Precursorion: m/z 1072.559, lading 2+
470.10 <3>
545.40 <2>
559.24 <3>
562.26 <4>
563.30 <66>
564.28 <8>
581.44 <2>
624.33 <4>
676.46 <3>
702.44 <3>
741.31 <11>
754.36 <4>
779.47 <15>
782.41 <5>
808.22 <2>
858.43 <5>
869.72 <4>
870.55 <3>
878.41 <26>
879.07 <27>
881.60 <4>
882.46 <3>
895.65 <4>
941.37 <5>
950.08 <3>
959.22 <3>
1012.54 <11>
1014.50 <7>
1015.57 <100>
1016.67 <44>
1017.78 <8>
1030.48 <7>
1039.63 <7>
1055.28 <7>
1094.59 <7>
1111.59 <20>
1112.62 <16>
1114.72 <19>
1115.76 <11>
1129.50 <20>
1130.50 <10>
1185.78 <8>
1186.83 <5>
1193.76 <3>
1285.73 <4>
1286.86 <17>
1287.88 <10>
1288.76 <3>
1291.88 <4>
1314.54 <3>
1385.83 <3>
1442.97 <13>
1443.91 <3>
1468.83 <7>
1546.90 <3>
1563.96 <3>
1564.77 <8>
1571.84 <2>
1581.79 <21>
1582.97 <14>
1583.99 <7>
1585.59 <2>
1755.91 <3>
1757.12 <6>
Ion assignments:
| m/z | ion |
|---|---|
| 563.30 | y5 |
| 564.28 | y5 iso1 |
| 676.46 | y6 |
| 702.44 | b7 |
| 741.31 | b8-H2O |
| 858.43 | b9 |
| 878.41 | y17++ |
| 941.37 | b10-H2O |
| 1012.54 | b11-H2O |
| 1015.57 | y9 |
| 1016.67 | y9 iso1 |
| 1030.48 | b11 |
| 1111.59 | b12-H2O |
| 1112.62 | b12-H2O iso1 |
| 1114.72 | y10 |
| 1115.76 | y10 iso1 |
| 1129.50 | b12 |
| 1130.50 | b12 iso1 |
| 1185.78 | y11 |
| 1186.83 | y11 iso1 |
| 1286.86 | y12 |
| 1287.88 | y12 iso1 |
| 1385.83 | y13 |
| 1442.97 | y14 |
| 1443.91 | y14 iso1 |
| 1468.83 | b15 |
| 1571.84 | y15 |
| 1581.79 | b16 |
| 1582.97 | b16 iso1 |
| 1755.91 | y17 |
Call: ETSAPSEGVTAVPLEIPPSPR(+10)
Reliability: 0.99
Mods: a heavy SILAC label on R21
Share of listed intensity explained: 73%
Cleavages seen: 10 of 20
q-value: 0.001
Source protein: Nascent polypeptide-associated complex subunit alpha, muscle-specific form (Naca, P70670)
Position in protein: 1333-1353
Taxon: Mus musculus
Observed mass: 2143.103 Da
Order not shown by the fragments: E1-A4, P5-S6, P13-E15, P17-R21

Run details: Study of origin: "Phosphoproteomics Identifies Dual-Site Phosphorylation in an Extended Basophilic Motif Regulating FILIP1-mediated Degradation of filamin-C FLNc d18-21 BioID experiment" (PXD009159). In terms of species, the sample is from Mus musculus. Sample conditions: strain: C2; material: myotubes; treatment: electrical pulse stimulation 4 h; time: differentiation day 4; extract: streptavidin pull-down of biotinylated proteins; mixed conditions: BirA* control, BirA*-FLNc d18-21 with biotin, BirA*-FLNc d18-21 without biotin. The digestion used trypsin. Measured on LTQ Orbitrap Elite. Fragment tolerance: 0.5 m/z.